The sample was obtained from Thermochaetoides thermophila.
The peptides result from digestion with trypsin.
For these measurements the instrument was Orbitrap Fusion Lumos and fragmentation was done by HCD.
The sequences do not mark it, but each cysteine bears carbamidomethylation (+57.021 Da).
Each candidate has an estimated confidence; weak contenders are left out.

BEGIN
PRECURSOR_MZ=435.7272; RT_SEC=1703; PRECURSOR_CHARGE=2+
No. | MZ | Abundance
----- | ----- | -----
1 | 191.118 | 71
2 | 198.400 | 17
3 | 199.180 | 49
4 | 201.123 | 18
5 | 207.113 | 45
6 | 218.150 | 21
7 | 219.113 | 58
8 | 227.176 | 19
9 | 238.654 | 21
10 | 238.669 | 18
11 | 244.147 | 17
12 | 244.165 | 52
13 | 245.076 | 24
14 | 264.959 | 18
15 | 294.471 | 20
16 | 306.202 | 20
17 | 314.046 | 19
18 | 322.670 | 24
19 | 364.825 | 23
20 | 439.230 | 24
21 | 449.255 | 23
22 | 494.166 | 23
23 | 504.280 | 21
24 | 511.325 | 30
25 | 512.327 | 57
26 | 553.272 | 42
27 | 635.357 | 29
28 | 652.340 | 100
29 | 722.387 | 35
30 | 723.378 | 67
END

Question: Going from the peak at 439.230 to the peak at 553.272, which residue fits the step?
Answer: Observed 114.042, residue mass 114.043, matched to asparagine (N).

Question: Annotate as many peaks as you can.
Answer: y3+ at 439.23, y4+ at 553.27, y5+ at 652.34, y6+ at 723.38, b2+ at 219.11, a2+ at 191.12

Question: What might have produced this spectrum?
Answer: FAVNTYR
Match confidence: 99%

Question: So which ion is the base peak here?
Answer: The ion y5+ gives the peak at m/z 652.340; it corresponds to the last 5 residues (VNTYR), charge 1+.

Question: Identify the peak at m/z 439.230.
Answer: m/z 439.230, ion y3+, the last 3 residues (TYR), charge 1+.